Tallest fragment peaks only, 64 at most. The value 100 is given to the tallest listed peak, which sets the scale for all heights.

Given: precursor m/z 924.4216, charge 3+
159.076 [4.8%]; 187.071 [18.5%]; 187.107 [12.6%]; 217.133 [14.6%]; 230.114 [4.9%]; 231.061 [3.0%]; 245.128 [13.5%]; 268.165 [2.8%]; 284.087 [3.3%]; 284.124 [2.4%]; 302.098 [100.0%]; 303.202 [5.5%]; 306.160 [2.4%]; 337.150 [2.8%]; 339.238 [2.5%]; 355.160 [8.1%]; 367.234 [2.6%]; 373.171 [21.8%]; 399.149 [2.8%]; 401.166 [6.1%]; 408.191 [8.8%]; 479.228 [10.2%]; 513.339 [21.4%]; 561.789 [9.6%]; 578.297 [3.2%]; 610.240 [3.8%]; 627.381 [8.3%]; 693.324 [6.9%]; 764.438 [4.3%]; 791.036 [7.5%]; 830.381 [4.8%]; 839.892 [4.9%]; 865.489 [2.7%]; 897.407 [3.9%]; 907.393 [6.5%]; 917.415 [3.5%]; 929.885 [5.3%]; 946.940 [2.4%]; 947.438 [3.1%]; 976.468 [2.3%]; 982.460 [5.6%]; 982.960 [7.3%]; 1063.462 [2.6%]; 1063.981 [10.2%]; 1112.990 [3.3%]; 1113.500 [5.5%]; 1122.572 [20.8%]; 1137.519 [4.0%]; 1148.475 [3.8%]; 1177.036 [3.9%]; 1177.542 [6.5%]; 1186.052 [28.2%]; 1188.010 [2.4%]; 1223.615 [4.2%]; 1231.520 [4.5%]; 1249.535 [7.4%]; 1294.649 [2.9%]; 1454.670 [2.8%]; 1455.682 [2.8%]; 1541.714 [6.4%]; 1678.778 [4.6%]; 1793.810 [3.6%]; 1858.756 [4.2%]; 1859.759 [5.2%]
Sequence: ADDVPFYAVDHSC(cam)ATPC(cam)THNPLGVK [firm]
Theoretical neutral mass: 2770.2479 Da
Share of listed intensity explained: 79%
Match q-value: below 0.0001
Organism: Ruegeria pomeroyi
Observed mass: 2770.243 Da
Stretches of unproven order: A1-D2, P16-C17, P21-L22, G23-K25
Labelled peaks: [(159.08, "a_2"), (187.07, "b_2"), (217.13, "int(PF-CO)"), (231.06, "int(DD)"), (245.13, "int(PF)"), (268.17, "int(PLG)"), (284.09, "b_3-H2O"), (302.10, "b_3"), (303.20, "y_3"), (367.23, "int(PLGV)"), (373.17, "a_4"), (401.17, "b_4"), (408.19, "int(PFY)"), (479.23, "int(PFYA)"), (513.34, "y_5"), (561.79, "y_10 2+"), (578.30, "int(PFYAV)"), (610.24, "int(PC(cam)THN)"), (627.38, "y_6"), (693.32, "int(PFYAVD)"), (764.44, "y_7"), (839.89, "y_15 2+"), (865.49, "y_8"), (897.41, "y_16 2+"), (946.94, "y_17 2+"), (947.44, "y_17 2+ isotope"), (982.46, "y_18 2+"), (982.96, "y_18 2+ isotope"), (1063.98, "y_19 2+"), (1122.57, "y_10"), (1137.52, "y_20 2+"), (1177.04, "y_21-H2O 2+"), (1177.54, "y_21-NH3 2+"), (1186.05, "y_21 2+"), (1223.62, "y_11"), (1294.65, "y_12"), (1454.67, "y_13"), (1455.68, "y_13 isotope"), (1541.71, "y_14"), (1678.78, "y_15"), (1793.81, "y_16")]

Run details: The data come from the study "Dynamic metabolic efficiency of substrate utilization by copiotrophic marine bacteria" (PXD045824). The study's record names Alteromonas macleodii and Ruegeria pomeroyi DSS-3. Sample details: strain: DSS-3; material: cells; medium: acetate. Protein digestion was performed with trypsin. Instrument | Orbitrap Fusion.